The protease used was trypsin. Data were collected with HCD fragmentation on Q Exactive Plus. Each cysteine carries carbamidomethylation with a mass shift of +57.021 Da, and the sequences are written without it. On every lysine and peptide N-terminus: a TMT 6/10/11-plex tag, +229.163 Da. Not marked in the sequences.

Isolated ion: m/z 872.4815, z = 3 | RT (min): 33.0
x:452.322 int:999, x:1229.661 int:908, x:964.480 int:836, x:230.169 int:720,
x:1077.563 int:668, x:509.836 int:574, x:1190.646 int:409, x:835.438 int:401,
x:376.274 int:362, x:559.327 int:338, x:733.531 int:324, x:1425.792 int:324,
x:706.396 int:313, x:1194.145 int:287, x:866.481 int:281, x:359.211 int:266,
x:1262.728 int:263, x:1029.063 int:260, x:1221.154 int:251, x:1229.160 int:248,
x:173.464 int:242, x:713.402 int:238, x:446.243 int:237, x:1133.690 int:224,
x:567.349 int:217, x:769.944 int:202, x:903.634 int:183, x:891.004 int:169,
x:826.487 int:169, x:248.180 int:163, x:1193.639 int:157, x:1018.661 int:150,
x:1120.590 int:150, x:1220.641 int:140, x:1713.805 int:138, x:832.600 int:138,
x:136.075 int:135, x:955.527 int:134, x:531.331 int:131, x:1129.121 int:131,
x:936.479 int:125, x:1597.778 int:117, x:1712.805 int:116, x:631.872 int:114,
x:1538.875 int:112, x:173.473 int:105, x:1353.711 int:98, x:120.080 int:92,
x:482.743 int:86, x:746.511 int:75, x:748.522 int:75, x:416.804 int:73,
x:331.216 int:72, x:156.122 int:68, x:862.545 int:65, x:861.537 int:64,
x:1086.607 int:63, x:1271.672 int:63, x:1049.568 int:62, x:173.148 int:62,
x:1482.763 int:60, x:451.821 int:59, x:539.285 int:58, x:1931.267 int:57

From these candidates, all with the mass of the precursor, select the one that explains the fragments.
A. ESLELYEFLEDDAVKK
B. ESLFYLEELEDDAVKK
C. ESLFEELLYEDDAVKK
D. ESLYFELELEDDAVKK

ESLFEELLYEDDAVKK, candidate C. How many b and y ions does each candidate match? 22 for A, 24 for B, 34 for C and 22 for D.

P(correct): 99%
Peak labels: y4^2 (452.322) | b6 (964.480) | cleaved tag (230.169) | b7 (1077.563) | y5^2 (509.836) | b8 (1190.646) | b5 (835.438) | y1 (376.274) | b3 (559.327) | y2 (733.531) | y8 (1425.792) | b4 (706.396) | prec-H2O^3 (866.481) | b1 (359.211) | y7 (1262.728) | y13^2 (1029.063) | y8^2 (713.402) | b2 (446.243) | y6 (1133.690) | y6^2 (567.349) | y9^2 (769.944) | y4 (903.634) | y11^2 (891.004) | y10^2 (826.487) | y5 (1018.661) | b15^2 (1120.590) | b12+i (1713.805) | y3 (832.600) | imm. Y (136.075) | y12^2 (955.527) | a3 (531.331) | y15^2 (1129.121) | a6 (936.479) | b11 (1597.778) | b12 (1712.805) | y7^2 (631.872) | y9 (1538.875) | b9 (1353.711) | imm. F (120.080) | y3^2 (416.804) | a1 (331.216) | a7 (1049.568) | b10 (1482.763)